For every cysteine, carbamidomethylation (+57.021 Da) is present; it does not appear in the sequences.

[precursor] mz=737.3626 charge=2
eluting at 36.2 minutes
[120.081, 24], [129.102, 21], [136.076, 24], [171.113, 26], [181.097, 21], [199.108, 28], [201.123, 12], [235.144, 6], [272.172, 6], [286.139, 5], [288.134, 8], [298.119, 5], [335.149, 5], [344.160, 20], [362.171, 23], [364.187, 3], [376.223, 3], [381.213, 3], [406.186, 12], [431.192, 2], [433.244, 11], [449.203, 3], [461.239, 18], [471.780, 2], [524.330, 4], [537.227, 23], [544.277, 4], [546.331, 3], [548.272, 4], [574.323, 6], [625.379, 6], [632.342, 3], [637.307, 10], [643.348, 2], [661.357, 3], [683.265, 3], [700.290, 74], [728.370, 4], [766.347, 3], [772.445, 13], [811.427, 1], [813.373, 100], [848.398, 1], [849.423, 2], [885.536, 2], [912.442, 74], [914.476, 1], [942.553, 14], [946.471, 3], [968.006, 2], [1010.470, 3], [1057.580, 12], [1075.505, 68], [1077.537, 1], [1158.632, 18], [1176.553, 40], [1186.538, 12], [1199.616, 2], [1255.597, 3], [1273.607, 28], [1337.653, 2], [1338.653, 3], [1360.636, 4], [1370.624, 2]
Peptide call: LSPTYVLYMACR (0.99)
Elemental formula: C66H104N16O18S2; Theoretical neutral mass: 1472.7156 Da; Mass error: -3.4 ppm; Bonds covered: 10 of 11; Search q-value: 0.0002; Observed mass: 1472.711 Da
Interpreted peaks:
m/z 813.373: y6
m/z 912.442: y7
m/z 700.290: y5
m/z 1075.505: y8
m/z 1176.553: y9
m/z 1273.607: y10
m/z 199.108: internal PT
m/z 171.113: internal PT-CO
m/z 136.076: imm(Y)
m/z 537.227: y4
m/z 362.171: internal PTY
m/z 181.097: internal PT-H2O
m/z 344.160: internal PTY-H2O
m/z 461.239: internal PTYV
m/z 201.123: b2
m/z 406.186: y3
m/z 637.307: y10++
m/z 574.323: internal PTYVL
m/z 335.149: y2
m/z 286.139: internal SPT
m/z 1360.636: y11
m/z 544.277: b5-H2O
m/z 661.357: b6
m/z 376.223: internal YVL
m/z 449.203: internal SPTY
m/z 1255.597: y10-H2O
m/z 381.213: b4-H2O
m/z 364.187: internal TYV
m/z 683.265: y5-NH3
m/z 643.348: b6-H2O

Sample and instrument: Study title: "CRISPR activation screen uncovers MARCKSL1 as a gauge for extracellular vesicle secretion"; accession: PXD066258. Sample: Homo sapiens. Proteolysis was carried out with trypsin. Ions fragmented via HCD.